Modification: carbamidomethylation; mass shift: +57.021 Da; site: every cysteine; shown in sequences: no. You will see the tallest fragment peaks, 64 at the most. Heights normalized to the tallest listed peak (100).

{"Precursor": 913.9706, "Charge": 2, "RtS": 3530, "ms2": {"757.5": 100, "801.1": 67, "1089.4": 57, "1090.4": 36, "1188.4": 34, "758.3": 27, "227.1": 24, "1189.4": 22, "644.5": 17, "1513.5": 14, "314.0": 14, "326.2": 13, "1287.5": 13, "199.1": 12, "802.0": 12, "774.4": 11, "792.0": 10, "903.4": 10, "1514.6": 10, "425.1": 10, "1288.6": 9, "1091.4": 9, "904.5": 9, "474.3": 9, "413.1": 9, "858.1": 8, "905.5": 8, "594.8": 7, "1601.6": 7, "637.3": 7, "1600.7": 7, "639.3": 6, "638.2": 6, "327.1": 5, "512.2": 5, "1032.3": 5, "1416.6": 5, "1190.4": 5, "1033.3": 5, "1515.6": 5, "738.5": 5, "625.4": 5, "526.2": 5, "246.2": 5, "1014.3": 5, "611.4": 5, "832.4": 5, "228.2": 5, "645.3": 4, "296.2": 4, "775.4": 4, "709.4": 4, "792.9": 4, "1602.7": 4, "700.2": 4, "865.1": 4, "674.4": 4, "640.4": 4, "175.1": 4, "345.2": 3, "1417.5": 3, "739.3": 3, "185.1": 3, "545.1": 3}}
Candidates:
  ILSPEVVGEEHYEVAR: very strong
Modified residues: none | Formula: C81H127N21O27 | Intensity explained: 73% | Bond coverage: 14 of 15 | Protein match: ATP synthase subunit beta (atpD, D6GTR0) | Order not fixed by the main ion series: none
Fragment annotation: {"175.1": "y(1)", "246.2": "y(2)", "345.2": "y(3)", "474.3": "y(4)", "637.3": "y(5)", "774.4": "y(6)", "903.4": "y(7)", "1032.3": "y(8)", "1089.4": "y(9)", "545.1": "y(9)^2+", "1188.4": "y(10)", "594.8": "y(10)^2+", "1287.5": "y(11)", "644.5": "y(11)^2+", "1416.6": "y(12)", "1513.5": "y(13)", "757.5": "y(13)^2+", "1600.7": "y(14)", "801.1": "y(14)^2+", "227.1": "b(2)", "314.0": "b(3)", "639.3": "b(6)", "738.5": "b(7)", "1014.3": "y(8)-18", "296.2": "b(3)-18", "199.1": "a(2)", "512.2": "a(5)", "611.4": "a(6)", "775.4": "y(6) iso1", "1090.4": "y(9) iso1", "1189.4": "y(10) iso1", "1288.6": "y(11) iso1", "1417.5": "y(12) iso1", "1514.6": "y(13) iso1", "1601.6": "y(14) iso1"}

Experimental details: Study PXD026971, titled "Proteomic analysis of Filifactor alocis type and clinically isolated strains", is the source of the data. Organism(s): Filifactor alocis. Conditions of this sample: material: cells; medium: fastidious anaerobe agar; time: 3 days; extract: tryptic digest (PreOmics iST). The proteins had been digested by trypsin. These are HCD spectra acquired on Orbitrap Fusion. Fragment masses are of low resolution, good to about 0.5 m/z.